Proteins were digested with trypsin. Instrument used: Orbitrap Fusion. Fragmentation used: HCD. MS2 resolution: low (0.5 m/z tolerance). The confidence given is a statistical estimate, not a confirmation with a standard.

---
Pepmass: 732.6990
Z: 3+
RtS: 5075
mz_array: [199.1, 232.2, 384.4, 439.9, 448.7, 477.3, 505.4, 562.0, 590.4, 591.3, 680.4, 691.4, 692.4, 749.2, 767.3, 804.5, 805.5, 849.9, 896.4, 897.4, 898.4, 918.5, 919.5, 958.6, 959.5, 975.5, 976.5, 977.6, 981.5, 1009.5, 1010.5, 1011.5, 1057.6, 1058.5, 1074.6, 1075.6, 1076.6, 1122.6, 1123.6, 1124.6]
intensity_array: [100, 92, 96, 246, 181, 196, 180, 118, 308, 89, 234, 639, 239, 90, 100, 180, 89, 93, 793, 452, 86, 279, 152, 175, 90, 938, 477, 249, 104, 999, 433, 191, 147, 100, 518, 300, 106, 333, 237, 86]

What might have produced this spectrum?
HNNQGESELIVGNLTLNMGR
Confidence in the match: almost certain, 99%
Lower-ranked matches: none

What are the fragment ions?
232.2 [y2] | 384.4 [b7²⁺] | 448.7 [b8²⁺] | 477.3 [y4] | 505.4 [b9²⁺] | 562.0 [b10²⁺] | 590.4 [y5] | 591.3 [y5 iso1] | 680.4 [b6] | 691.4 [y6] | 692.4 [y6 iso1] | 749.2 [b7-H2O] | 767.3 [b7] | 804.5 [y7] | 805.5 [y7 iso1] | 896.4 [b8] | 897.4 [b8 iso1] | 918.5 [y8] | 919.5 [y8 iso1] | 958.6 [y9-NH3] | 959.5 [y9-NH3 iso1] | 975.5 [y9] | 976.5 [y9 iso1] | 1009.5 [b9] | 1010.5 [b9 iso1] | 1057.6 [y10-NH3] | 1058.5 [y10-NH3 iso1] | 1074.6 [y10] | 1075.6 [y10 iso1] | 1122.6 [b10] | 1123.6 [b10 iso1]

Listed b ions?
b6, b7, b8, b9 and b10.